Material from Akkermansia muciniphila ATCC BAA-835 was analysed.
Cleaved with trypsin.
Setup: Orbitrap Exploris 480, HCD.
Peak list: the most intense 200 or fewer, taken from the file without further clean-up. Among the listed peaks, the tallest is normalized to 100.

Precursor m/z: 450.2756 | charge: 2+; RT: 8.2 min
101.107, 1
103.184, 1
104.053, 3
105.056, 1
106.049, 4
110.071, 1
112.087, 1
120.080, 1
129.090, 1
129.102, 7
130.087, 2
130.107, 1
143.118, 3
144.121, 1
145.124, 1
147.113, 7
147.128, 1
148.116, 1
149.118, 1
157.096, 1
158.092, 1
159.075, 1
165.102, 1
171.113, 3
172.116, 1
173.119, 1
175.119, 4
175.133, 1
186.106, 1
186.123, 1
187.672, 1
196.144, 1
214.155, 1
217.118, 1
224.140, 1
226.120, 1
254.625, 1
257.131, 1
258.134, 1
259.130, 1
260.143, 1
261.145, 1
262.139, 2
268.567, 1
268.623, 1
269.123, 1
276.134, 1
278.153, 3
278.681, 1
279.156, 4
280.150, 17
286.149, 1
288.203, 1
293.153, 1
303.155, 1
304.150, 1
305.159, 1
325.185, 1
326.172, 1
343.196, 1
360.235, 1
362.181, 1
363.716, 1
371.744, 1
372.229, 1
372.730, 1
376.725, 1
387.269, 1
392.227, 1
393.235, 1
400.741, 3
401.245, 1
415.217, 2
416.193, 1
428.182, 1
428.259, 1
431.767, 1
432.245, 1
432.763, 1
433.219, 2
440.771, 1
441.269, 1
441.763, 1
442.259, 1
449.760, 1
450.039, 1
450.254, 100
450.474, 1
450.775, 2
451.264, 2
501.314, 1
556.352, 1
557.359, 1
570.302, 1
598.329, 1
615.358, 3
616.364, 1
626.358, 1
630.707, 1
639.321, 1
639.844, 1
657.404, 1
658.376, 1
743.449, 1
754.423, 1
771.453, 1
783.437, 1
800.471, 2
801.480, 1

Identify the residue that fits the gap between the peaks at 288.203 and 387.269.
Measured gap 99.066 versus residue mass 99.068: a match to valine (V).

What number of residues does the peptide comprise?
Length: 8 residues.

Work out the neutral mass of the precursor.
898.537 Da, which is the difference m/z − 1.00728 multiplied by 2.

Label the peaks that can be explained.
{"175.119": "y1 +R", "288.203": "y2 +L", "387.269": "y3 +V", "501.314": "y4 +N", "615.358": "y5 +N", "743.449": "y6 +K", "372.229": "y6^2+", "800.471": "y7 +G", "400.741": "y7^2+", "157.096": "b2 +VG", "158.092": "y1-NH3", "598.329": "y5-NH3", "363.716": "y6-NH3^2+", "783.437": "y7-NH3", "392.227": "y7-NH3^2+", "129.102": "a2", "441.269": "parent-H2O^2+", "441.763": "parent-NH3^2+", "101.107": "imm. K", "112.087": "imm. R-NH3", "130.107": "a2 13C", "372.730": "y6^2+ 13C", "401.245": "y7^2+ 13C", "616.364": "y5 13C", "801.480": "y7 13C"}

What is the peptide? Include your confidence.
VGKNNVLR (confidence 0.99)

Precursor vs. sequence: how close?
m/z calculated: 450.2747. Resulting error: +2.0 ppm.

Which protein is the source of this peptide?
site-specific DNA-methyltransferase (adenine-specific) (Amuc_1915, B2UNL2), residues 423 to 430.

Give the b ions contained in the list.
b2.